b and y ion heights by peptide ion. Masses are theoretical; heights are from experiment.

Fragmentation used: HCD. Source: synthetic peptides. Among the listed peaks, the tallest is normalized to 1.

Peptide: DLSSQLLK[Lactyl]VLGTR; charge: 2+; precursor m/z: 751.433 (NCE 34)
<peaks>
175.119;0.30 <y1>
229.118;0.45 <b2>
276.167;0.09 <y2>
316.150;0.20 <b3>
333.188;0.64 <y3>
429.774;0.02 <y7++>
446.272;0.49 <y4>
531.241;0.09 <b5>
545.341;0.53 <y5>
644.325;0.09 <b6>
745.457;0.81 <y6>
757.409;0.02 <b7>
858.541;1.00 <y7>
957.525;0.03 <b8>
971.625;0.77 <y8>
1099.683;0.30 <y9>
1169.678;0.04 <b10>
1186.715;0.30 <y10>
1273.747;0.31 <y11>
</peaks>

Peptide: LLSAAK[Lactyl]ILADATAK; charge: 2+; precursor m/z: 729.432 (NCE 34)
<peaks>
147.113;0.43 <y1>
218.150;0.15 <y2>
227.175;0.49 <b2>
314.207;0.30 <b3>
319.198;0.11 <y3>
385.245;0.24 <b4>
390.235;0.30 <y4>
456.282;0.14 <b5>
505.262;0.27 <y5>
576.299;0.51 <y6>
656.398;0.13 <b6>
689.383;0.90 <y7>
802.467;1.00 <y8>
1002.583;0.54 <y9>
1073.620;0.42 <y10>
1144.657;0.26 <y11>
1231.689;0.72 <y12>
</peaks>

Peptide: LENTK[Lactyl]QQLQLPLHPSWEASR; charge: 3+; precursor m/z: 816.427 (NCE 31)
<peaks>
175.119;1.00 <y1>
243.134;0.73 <b2>
357.177;0.09 <b3>
416.701;0.05 <y7++>
457.733;0.07 <b7++>
462.231;0.05 <y4>
485.230;0.10 <y8++>
578.304;0.03 <b9++>
590.299;0.11 <y10++>
646.841;0.04 <y11++>
648.310;0.05 <y5>
683.372;0.09 <b11++>
735.342;0.10 <y6>
767.412;0.33 <y13++>
786.399;0.16 <b6>
831.442;0.11 <y14++>
832.395;0.73 <y7>
895.471;0.09 <y15++>
900.486;0.05 <b15++>
914.458;0.08 <b7>
969.454;0.10 <y8>
993.526;0.03 <b16++>
1046.053;0.20 <y17++>
1103.074;0.14 <y18++>
1167.595;0.07 <y19++>
1179.591;0.39 <y10>
1292.675;0.04 <y11>
1420.733;0.15 <y12>
</peaks>

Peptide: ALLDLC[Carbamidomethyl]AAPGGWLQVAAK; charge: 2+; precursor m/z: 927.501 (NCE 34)
<peaks>
147.113;0.23 <y1>
185.128;0.30 <b2>
413.239;0.16 <b4>
516.314;0.25 <y5>
1026.573;1.00 <y10>
1097.610;0.17 <y11>
1328.678;0.24 <y13>
</peaks>

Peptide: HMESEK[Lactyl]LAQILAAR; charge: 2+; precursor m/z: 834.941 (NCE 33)
<peaks>
175.119;1.00 <y1>
269.107;0.71 <b2>
317.193;0.07 <y3>
398.149;0.08 <b3>
430.277;0.11 <y4>
464.216;0.10 <b7++>
614.224;0.11 <b5>
676.848;0.17 <b11++>
742.457;0.18 <y7>
855.541;0.26 <y8>
1055.657;0.15 <y9>
1271.732;0.21 <y11>
1400.774;0.27 <y12>
</peaks>

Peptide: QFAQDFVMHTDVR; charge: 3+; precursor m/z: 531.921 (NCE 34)
<peaks>
175.119;0.59 <y1>
195.111;0.05 <y3++>
274.187;1.00 <y2>
276.134;0.05 <b2>
314.164;0.11 <y5++>
347.171;0.08 <b3>
379.684;0.08 <y6++>
389.214;0.07 <y3>
490.262;0.20 <y4>
560.266;0.05 <y9++>
624.296;0.05 <y10++>
627.321;0.34 <y5>
758.361;0.37 <y6>
857.430;0.09 <y7>
1004.498;0.06 <y8>
1119.525;0.11 <y9>
</peaks>